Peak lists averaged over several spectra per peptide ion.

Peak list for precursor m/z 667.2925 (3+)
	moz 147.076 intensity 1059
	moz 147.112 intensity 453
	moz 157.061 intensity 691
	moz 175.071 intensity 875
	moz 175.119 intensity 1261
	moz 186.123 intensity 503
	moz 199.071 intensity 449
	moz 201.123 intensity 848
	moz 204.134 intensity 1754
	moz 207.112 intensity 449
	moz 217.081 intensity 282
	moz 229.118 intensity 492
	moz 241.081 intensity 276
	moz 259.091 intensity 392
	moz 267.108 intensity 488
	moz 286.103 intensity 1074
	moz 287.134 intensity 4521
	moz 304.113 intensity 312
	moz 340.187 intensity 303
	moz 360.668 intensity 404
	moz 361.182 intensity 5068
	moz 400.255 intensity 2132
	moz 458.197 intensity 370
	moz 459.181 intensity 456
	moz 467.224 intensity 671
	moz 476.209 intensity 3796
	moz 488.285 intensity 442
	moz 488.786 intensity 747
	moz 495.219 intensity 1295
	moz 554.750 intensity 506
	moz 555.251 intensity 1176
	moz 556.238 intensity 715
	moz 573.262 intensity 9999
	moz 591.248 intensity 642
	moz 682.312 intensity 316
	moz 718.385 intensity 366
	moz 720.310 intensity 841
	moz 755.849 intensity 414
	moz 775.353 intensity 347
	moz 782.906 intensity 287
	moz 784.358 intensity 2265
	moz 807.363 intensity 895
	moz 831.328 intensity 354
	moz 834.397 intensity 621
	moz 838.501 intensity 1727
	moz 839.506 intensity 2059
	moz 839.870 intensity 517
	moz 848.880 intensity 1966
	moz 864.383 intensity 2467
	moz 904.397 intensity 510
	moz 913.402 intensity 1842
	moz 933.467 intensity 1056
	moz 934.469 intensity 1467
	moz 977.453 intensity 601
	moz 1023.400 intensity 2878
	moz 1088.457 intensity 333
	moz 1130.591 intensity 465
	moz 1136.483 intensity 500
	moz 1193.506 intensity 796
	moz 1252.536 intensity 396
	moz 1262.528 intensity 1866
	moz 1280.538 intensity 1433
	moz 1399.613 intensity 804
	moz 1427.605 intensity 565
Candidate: SSEEGFRDDIGSFPN[+0.9840]GER
Match confidence: 99%
Elemental formula: C83H122N24O34; Calculated monoisotopic mass: 1998.8555 Da; Matched intensity: 66%; Source protein: Protease 7 (ompT, P09169); Species: Escherichia coli; Residues the ladder does not order: R7-D9, G16-E17
Peak identities:
175.119 y1
361.182 y3
476.209 y4
573.262 y5
287.134 y5++
360.668 y6++
807.363 y7
864.383 y8
682.312 y12++
755.849 y13++
784.358 y14++
175.071 b2
304.113 b3
1023.400 b9
1136.483 b10
1193.506 b11
1280.538 b12
1427.605 b13
458.197 y4-H2O
459.181 y4-NH3
555.251 y5-H2O
556.238 y5-NH3
157.061 b2-H2O
286.103 b3-H2O
1262.528 b12-H2O
147.076 a2
1252.536 a12
1399.613 a13
199.071 internal-SE-H2O
201.123 internal-DI-CO
217.081 internal-SE
229.118 internal-DI
241.081 internal-EE-H2O
259.091 internal-EE

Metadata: Taxon: Escherichia coli. Ion dissociation was performed by HCD.